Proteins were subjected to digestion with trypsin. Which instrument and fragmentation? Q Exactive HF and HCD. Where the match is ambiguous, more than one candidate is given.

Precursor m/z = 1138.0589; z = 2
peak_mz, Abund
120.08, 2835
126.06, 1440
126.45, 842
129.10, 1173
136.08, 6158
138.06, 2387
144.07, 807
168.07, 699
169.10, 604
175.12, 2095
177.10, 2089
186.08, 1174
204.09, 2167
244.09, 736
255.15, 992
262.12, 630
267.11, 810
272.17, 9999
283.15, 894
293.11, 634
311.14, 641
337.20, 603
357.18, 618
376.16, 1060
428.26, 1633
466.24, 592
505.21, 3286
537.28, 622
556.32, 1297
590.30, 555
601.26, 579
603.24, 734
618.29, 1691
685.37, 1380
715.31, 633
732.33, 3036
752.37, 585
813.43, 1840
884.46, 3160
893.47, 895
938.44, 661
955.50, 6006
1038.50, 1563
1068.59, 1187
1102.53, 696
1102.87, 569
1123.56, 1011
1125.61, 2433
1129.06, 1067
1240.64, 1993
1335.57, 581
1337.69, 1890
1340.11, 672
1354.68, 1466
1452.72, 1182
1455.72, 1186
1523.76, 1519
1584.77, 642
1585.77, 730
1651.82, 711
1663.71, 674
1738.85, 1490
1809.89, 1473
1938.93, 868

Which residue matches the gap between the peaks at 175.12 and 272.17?
For a gap of 97.05, the match is proline (P), with residue mass 97.05.

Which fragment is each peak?
y2	272.17
imm F	120.08
y1	175.12
y12	1337.69
y19(2+)	1038.50
y14	1523.76
y16	1738.85
y17	1809.89
y13	1452.72
parent-H2O(2+)	1129.06
y10	1123.56
y2-NH3	255.15
y8	893.47
y18	1938.93
y15	1651.82
b9	938.44
b5	537.28
b3	337.20
b4	466.24
b7	752.37

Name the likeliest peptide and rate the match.
KAHEASQADTLTEAFGQFAPR
Confidence in the match: 0.99

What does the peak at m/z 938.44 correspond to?
The identity of the m/z 938.44 peak is b9: the first 9 residues (KAHEASQAD), charge 1+.

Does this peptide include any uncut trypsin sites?
Yes; the enzyme missed 1, after K1.